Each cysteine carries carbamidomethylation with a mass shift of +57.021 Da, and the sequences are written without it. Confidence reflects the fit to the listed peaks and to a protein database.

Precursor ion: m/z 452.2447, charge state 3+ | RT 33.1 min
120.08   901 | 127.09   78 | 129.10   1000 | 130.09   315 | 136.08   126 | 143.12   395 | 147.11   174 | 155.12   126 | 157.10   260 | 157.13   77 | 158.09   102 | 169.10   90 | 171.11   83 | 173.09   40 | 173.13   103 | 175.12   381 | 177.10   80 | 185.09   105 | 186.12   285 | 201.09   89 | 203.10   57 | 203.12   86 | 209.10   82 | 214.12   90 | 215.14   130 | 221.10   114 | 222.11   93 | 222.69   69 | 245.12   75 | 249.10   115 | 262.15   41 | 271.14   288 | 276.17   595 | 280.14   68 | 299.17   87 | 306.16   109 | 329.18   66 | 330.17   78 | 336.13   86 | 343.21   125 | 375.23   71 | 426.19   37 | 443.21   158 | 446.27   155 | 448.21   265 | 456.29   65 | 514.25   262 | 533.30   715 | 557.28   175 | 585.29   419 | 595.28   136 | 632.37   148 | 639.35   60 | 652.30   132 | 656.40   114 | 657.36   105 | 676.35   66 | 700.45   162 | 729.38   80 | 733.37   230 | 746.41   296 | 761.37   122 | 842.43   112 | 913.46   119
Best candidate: KAEIAGSIAAHMR
P(correct): 0.99
Modifications: none
Formula: C57H99N19O17S
Monoisotopic mass: 1353.7187 Da
Precursor mass error: -4.7 ppm
Source protein: Protein SCO1 homolog, mitochondrial (Sco1, Q5SUC9)
Residues: 266-278
Species: Mus musculus
Explained peaks:
585.29  y5
175.12  y1
514.25  y4
443.21  y3
913.46  y9
842.43  y8
306.16  y2
657.36  b7
158.09  y1-NH3
222.11  y3²⁺
329.18  b3
639.35  b7-H2O
426.19  y3-NH3
Likely also present: GVNVSALSR, 2+, precursor 451.75. Ions: b2 157.10, y2 262.15, b3 271.14, y3 375.23, y4 446.27, y5 533.30, y6 632.37, y7 746.41

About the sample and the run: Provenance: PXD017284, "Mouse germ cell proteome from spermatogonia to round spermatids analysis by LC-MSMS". Organism(s): Mus musculus. Sample details: material: male germ cells; fraction: fraction 4. Digested with trypsin. Acquisition: HCD on Q Exactive HF.